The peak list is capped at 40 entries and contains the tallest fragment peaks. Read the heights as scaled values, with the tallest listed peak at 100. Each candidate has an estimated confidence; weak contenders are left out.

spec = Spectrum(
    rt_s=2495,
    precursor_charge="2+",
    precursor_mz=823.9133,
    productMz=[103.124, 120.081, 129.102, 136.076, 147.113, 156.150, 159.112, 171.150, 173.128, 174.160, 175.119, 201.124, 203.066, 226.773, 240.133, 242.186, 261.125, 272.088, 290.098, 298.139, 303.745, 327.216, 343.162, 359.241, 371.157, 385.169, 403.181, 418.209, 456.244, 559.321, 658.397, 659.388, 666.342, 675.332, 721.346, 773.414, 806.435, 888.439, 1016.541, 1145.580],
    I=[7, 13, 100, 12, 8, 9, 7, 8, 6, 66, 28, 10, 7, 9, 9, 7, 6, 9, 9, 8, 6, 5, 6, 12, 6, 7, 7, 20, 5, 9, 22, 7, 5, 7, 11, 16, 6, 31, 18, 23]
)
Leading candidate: LSDSVEKDDVAEALR, probability 0.99
Modified residues: none
Chemical formula: C68H115N19O28
Share of listed intensity explained: 39%
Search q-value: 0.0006
Protein match: DNA replication licensing factor Mcm7 (Mcm7, Q9XYU0)
Position in protein: 621-635
Species: Drosophila melanogaster
Labelled peaks: 175.119 y(1); 359.241 y(3); 559.321 y(5); 658.397 y(6); 773.414 y(7); 888.439 y(8); 1016.541 y(9); 1145.580 y(10); 666.342 y(12)²⁺; 201.124 b(2); 403.181 b(4); 298.139 b(3)-H2O; 385.169 b(4)-H2O; 173.128 a(2); 272.088 int SDS-H2O; 290.098 int SDS

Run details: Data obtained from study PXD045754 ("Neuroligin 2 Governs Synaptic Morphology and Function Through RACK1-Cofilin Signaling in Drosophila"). Organism of origin: Drosophila melanogaster. Sample conditions: extract: affinity pull-down. Proteins were cut into peptides with trypsin. The fragmentation method was HCD, and the measurements were made on Q Exactive.